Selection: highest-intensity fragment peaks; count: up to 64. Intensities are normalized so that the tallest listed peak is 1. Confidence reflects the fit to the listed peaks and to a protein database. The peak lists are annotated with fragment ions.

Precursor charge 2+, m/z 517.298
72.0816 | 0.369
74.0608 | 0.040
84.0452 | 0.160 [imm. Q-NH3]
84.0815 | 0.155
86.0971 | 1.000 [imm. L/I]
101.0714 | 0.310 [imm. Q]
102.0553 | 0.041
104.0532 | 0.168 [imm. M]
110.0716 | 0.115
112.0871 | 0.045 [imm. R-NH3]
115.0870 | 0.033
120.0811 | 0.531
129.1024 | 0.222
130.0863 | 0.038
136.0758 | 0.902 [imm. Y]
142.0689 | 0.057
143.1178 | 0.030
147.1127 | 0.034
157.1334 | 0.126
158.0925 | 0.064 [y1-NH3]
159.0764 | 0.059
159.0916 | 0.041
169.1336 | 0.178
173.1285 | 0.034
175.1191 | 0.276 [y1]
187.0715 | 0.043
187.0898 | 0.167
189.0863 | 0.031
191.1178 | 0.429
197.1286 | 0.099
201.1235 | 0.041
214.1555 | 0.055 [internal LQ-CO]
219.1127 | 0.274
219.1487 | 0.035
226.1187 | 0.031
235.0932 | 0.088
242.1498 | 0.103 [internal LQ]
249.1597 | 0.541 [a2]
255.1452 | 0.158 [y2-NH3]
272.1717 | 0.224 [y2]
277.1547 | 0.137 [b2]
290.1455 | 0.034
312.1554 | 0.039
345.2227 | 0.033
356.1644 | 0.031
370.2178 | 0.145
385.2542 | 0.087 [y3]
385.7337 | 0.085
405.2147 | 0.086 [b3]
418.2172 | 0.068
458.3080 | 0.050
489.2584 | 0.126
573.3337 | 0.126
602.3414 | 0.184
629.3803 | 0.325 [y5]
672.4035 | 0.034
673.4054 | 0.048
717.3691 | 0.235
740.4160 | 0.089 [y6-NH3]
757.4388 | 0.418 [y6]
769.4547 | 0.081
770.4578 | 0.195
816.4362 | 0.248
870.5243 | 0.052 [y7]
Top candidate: YLQLMLPR [99%]
Modifications: none | Calculated mass: 1032.5790 Da | Explained intensity: 50% | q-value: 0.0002 | Protein: tRNA pseudouridine synthase D (truD, Q1D5D5) | Location: 253-260 | Organism: Myxococcus xanthus
Probably co-isolated: AFVDLAGWR/2 at m/z 517.78, with 219.1127 b2; 418.2172 y3; 489.2584 y4; 602.3414 y5; 717.3691 y6; 816.4362 y7

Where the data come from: Derived from Myxococcus xanthus DK 1622. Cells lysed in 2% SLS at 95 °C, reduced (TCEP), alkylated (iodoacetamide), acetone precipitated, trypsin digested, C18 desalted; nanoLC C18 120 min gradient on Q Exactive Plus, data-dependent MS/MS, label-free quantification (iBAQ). The sample: strain: DK1622 derivative. Digestion protease: trypsin.